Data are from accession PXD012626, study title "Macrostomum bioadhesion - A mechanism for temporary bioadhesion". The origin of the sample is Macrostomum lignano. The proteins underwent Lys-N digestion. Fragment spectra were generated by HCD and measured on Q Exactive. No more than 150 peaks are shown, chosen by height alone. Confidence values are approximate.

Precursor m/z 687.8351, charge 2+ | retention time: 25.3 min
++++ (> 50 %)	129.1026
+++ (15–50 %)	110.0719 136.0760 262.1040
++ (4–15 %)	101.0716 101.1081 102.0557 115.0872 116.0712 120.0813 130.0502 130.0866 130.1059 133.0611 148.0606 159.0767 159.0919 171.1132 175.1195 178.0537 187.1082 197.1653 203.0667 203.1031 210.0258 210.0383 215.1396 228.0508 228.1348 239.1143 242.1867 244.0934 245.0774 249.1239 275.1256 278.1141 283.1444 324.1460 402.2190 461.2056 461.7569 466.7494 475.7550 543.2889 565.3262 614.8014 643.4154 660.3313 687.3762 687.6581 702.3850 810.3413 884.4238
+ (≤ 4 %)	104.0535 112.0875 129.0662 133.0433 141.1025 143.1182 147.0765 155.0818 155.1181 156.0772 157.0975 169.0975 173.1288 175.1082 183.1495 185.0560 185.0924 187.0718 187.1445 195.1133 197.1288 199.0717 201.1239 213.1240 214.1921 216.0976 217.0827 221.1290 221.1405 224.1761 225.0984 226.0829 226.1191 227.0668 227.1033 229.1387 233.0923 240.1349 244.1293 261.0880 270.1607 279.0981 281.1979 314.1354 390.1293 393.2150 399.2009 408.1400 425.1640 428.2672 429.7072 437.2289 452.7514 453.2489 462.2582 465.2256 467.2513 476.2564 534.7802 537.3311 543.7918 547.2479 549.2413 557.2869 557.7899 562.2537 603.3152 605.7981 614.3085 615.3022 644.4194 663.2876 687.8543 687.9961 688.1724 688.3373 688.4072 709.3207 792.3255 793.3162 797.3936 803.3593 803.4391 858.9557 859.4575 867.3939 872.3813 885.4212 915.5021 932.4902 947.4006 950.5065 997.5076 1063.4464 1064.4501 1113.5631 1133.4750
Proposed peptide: KIWHHTFYNE, confident, 99%
PTMs: none | Monoisotopic mass: 1373.6517 Da | Explained intensity: 33% | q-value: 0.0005
Assignments: 101.1081 a1; 102.0557 immonium E; 110.0719 immonium H; 120.0813 immonium F; 130.0502 y1-H2O; 136.0760 immonium Y; 148.0606 y1; 159.0919 immonium W; 214.1921 a2; 224.1761 b2-H2O; 242.1867 b2; 244.0934 y2-H2O; 245.0774 y2-NH3; 262.1040 y2; 393.2150 b6-H2O(2+); 402.2190 b6(2+); 408.1400 y3-NH3; 425.1640 y3; 428.2672 b3; 437.2289 internal-IWH; 461.2056 internal-WHH; 466.7494 b7-H2O(2+); 467.2513 b7-H2O(2+) iso1; 475.7550 b7(2+); 476.2564 b7(2+) iso1; 537.3311 a4; 557.2869 b8(2+); 557.7899 b8(2+) iso1; 562.2537 internal-WHHT; 565.3262 b4; 605.7981 b9-NH3(2+); 614.3085 b9(2+); 702.3850 b5; 792.3255 y6-H2O; 793.3162 y6-NH3; 803.4391 b6; 810.3413 y6; 932.4902 b7-H2O; 947.4006 y7; 950.5065 b7; 1113.5631 b8; 1133.4750 y8